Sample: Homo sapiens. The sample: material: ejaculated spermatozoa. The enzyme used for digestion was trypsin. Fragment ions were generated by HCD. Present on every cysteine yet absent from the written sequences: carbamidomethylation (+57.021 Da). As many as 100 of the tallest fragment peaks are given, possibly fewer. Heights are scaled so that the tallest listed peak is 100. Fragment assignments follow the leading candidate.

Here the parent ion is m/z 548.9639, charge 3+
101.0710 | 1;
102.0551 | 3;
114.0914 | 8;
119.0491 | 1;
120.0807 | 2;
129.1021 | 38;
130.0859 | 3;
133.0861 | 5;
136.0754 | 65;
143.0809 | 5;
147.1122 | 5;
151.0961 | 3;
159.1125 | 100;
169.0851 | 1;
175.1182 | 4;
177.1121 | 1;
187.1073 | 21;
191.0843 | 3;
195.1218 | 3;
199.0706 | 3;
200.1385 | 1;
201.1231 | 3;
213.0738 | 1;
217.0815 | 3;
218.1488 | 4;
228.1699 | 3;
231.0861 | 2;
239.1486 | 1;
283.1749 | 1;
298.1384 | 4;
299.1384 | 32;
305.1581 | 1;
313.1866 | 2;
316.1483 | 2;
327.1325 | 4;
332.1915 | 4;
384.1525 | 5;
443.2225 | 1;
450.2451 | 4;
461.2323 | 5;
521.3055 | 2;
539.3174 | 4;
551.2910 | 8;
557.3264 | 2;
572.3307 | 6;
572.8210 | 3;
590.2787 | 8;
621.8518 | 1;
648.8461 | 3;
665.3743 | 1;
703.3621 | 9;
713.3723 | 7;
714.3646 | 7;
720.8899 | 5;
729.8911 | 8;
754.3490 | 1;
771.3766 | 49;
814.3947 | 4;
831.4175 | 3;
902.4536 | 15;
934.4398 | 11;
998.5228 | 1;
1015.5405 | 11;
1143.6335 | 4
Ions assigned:
147.1122 → y1
218.1488 → y2
332.1915 → y3
461.2323 → y4
590.2787 → y5
703.3621 → y6
831.4175 → y7
902.4536 → y8
1015.5405 → y9
1143.6335 → y10
621.8518 → y11^2
665.3743 → y12^2
729.8911 → y13^2
187.1073 → b2
316.1483 → b3
714.3646 → b13^2
129.1021 → y1-18
130.0859 → y1-17
200.1385 → y2-18
201.1231 → y2-17
443.2225 → y4-18
814.3947 → y7-17
998.5228 → y9-17
720.8899 → y13-18^2
298.1384 → b3-18
648.8461 → b12-17^2
159.1125 → a2
199.0706 → internal-ES-18
217.0815 → internal-ES
228.1699 → internal-VK
313.1866 → internal-LAQ
101.0710 → immonium Q
102.0551 → immonium E
Peptide candidates:
  SVESVKLAQLEENAK (0.99)
PTMs: none
Formula: C70H121N19O26
Precursor mass error: -1.9 ppm
Protein match: Calcium-binding tyrosine phosphorylation-regulated protein (CABYR, O75952)
Protein's organism: Homo sapiens